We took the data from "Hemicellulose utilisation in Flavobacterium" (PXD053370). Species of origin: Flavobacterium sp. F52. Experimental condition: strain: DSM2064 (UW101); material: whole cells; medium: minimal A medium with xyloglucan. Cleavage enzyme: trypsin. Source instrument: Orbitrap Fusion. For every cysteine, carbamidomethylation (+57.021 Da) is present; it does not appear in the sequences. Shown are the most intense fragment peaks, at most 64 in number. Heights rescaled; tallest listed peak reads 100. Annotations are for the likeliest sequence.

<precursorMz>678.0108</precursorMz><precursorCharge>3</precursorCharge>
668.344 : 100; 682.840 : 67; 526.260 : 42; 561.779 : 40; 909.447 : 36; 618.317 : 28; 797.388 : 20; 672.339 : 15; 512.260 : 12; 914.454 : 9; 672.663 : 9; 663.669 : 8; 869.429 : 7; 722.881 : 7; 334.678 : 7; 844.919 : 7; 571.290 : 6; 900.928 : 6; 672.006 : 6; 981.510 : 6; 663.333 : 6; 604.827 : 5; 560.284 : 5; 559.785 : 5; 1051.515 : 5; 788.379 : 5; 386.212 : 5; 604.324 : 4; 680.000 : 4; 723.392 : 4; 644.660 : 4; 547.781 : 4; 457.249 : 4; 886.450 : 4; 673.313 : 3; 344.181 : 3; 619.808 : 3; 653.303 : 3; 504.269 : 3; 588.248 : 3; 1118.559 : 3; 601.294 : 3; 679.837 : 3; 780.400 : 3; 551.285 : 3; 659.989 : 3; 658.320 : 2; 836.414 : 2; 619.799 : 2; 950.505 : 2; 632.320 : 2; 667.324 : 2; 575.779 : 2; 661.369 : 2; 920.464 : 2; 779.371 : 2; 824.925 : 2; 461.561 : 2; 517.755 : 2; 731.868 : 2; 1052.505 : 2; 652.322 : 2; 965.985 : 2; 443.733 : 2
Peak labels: 386.212 (y3 +PNR) | 457.249 (y4 +A) | 571.290 (y5 +N) | 668.344 (y6 +P) | 334.678 (y6(2+)) | 797.388 (y7 +E) | 981.510 (y9 +AL) | 1118.559 (y10 +H) | 559.785 (y10(2+)) | 722.881 (y13(2+) +RGI) | 780.400 (y14(2+) +D) | 844.919 (y15(2+) +E) | 909.447 (y16(2+) +E) | 965.985 (y17(2+) +I) | 344.181 (b3 +TIE) | 588.248 (b5 +ED) | 914.454 (b8 +RGI) | 1051.515 (b9 +H) | 526.260 (b9(2+)) | 561.779 (b10(2+) +A) | 618.317 (b11(2+) +L) | 682.840 (b12(2+) +E) | 788.379 (b14(2+) +PN) | 779.371 (y7-18) | 836.414 (y15-17(2+)) | 900.928 (y16-17(2+)) | 672.006 (parent-18(3+)) | 672.339 (parent-17(3+)) | 560.284 (y10(2+) 13C)
First choice: TIEEDRGIHALEPNAPNR (very high, 99%)
PTMs: none | Formula: C85H138N28O30 | Precursor error: -1.4 ppm | Matched intensity: 78% | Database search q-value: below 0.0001 | Precursor neutral mass: 2031.011 Da | Order not shown by the fragments: R6-I8, P16-R18